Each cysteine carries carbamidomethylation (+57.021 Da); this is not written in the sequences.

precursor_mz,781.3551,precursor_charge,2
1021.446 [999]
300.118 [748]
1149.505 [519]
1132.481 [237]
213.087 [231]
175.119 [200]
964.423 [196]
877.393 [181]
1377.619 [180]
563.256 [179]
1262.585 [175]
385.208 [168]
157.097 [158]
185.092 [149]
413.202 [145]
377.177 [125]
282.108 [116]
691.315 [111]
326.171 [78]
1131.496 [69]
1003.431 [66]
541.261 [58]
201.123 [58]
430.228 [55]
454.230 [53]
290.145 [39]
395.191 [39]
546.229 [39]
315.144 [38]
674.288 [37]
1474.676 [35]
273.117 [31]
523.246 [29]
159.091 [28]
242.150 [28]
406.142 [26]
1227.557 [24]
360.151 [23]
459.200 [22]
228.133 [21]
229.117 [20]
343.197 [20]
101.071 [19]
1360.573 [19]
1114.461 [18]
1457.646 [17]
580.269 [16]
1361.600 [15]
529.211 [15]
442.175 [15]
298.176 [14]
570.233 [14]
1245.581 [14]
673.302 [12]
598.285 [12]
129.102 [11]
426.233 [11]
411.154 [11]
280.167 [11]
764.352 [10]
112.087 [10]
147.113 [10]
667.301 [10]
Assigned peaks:
y1: 175.12
y2: 290.15
y3: 377.18
y4: 563.26
y5: 691.32
y6: 877.39
y7: 964.42
y8: 1021.45
y9: 1149.51
y10: 1262.59
y11: 1377.62
y12: 1474.68
b2: 185.09
b3: 300.12
b4: 413.20
b5: 541.26
b6: 598.29
y2-NH3: 273.12
y3-NH3: 360.15
y4-NH3: 546.23
y5-H2O: 673.30
y5-NH3: 674.29
y8-H2O: 1003.43
y9-H2O: 1131.50
y9-NH3: 1132.48
y12-NH3: 1457.65
b3-H2O: 282.11
b4-H2O: 395.19
b5-H2O: 523.25
b6-H2O: 580.27
b7-H2O: 667.30
a2: 157.10
a4: 385.21
DL-CO internal: 201.12
PD internal: 213.09
DL internal: 229.12
LQ internal: 242.15
WQ internal: 315.14
PDL internal: 326.17
PDLQ internal: 454.23
QGSW internal: 459.20
imm(Q): 101.07
imm(R-NH3): 112.09
imm(W): 159.09
Plausible peptides:
  SPDLQGSWQWSDR [0.99]
Modifications: none; Formula: C68H96N20O23; Monoisotopic mass: 1560.6957 Da; Precursor error: -0.0 ppm; Matched intensity: 94%; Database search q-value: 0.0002; Neutral mass: 1560.696 Da

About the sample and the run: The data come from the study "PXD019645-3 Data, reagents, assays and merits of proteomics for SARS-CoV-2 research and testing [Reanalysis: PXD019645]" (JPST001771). enzyme=trypsin. Which instrument? Orbitrap Fusion Lumos.